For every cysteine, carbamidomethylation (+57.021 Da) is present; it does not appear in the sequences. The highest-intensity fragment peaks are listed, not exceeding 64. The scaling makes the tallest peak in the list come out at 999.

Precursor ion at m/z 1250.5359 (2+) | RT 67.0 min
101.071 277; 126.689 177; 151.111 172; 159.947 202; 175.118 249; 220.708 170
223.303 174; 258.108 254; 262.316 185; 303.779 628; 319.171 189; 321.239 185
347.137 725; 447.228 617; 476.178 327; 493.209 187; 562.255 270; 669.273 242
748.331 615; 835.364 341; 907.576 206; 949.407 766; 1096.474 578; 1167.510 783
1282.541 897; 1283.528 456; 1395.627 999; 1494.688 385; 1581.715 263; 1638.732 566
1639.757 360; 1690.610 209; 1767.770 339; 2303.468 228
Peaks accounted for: y1 +R = 175.12; y3 +SG = 319.17; y4 +Q = 447.23; y5 +D = 562.26; y6 +W = 748.33; y7 +S = 835.36; y8 +N = 949.41; y9 +F = 1096.47; y10 +A = 1167.51; y11 +D = 1282.54; y12 +L = 1395.63; y13 +V = 1494.69; y14 +S = 1581.72; y15 +G = 1638.73; y16 +E = 1767.77; b3 +M(+15.99)AQ = 347.14; b4 +E = 476.18; int. QE = 258.11; immonium Q = 101.07
Candidate: M(+15.99)AQEQEEGSVLDAFNSWDQSGR
Chance of being right: 99%
Lower-ranked matches: nothing close
Calculated monoisotopic mass: 2499.0608 Da
Bond coverage: 17 of 21
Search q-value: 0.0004
Protein: Calmodulin-like protein 12 (LOC116305655, A0A6P8IVY0)
Observed mass: 2499.057 Da
Residues the ladder does not order: M1-Q3, Q5-E6, S20-G21

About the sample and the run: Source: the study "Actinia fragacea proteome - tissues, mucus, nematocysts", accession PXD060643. Derived from Actinia fragacea. The sample: extract: SDT buffer protein extract, trypsin digest. Enzymatic digestion was performed using trypsin. The peptide ions were fragmented by HCD; the mass spectrometer was Q Exactive HF.